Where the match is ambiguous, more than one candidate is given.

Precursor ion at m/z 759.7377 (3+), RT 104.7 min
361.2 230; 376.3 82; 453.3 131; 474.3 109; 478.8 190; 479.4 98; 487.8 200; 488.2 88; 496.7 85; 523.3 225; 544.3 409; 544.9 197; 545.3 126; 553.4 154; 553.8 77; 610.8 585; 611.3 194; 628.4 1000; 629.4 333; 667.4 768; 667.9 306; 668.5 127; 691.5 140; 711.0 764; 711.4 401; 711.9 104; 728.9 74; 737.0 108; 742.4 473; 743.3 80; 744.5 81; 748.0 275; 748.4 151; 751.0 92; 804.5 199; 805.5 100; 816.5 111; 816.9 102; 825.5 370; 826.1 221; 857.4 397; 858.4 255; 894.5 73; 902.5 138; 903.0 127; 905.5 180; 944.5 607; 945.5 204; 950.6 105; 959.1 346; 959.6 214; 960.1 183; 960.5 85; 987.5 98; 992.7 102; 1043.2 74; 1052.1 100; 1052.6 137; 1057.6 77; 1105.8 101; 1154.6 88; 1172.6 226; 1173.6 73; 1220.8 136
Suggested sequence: (tmtpro)-AFPALTSLDLSDNPGLGER (0.99)
Theoretical neutral mass: 2276.1973 Da
Error: -2.7 ppm
Share of listed intensity explained: 64%
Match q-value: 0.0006
Matched peaks: 361.2 = y3 | 376.3 = b1 | 474.3 = y4 | 523.3 = b2 | 610.8 = b9(2+) | 628.4 = y6 | 629.4 = y6 13C | 667.4 = b10(2+) | 691.5 = b4 | 711.0 = b11(2+) | 742.4 = y7 | 743.3 = y7 13C | 804.5 = b5 | 805.5 = b5 13C | 816.5 = b13-18(2+) | 825.5 = b13(2+) | 857.4 = y8 | 858.4 = y8 13C | 902.5 = b15(2+) | 905.5 = b6 | 944.5 = y9 | 945.5 = y9 13C | 959.1 = b16(2+) | 987.5 = b17(2+) | 992.7 = b7 | 1043.2 = b18-18(2+) | 1052.1 = b18(2+) | 1057.6 = y10 | 1105.8 = b8 | 1154.6 = y11-18 | 1172.6 = y11 | 1173.6 = y11 13C | 1220.8 = b9

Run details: The sample originates from Macaca mulatta. Conditions of this sample: run type: fraction series; material: seminal fluid; mixed conditions: pre-THC, moderate THC, heavy THC and post-discontinuation samples plus pooled reference. Cleavage enzyme: trypsin. The instrument was Orbitrap Fusion. Fragment tolerance: 0.5 m/z.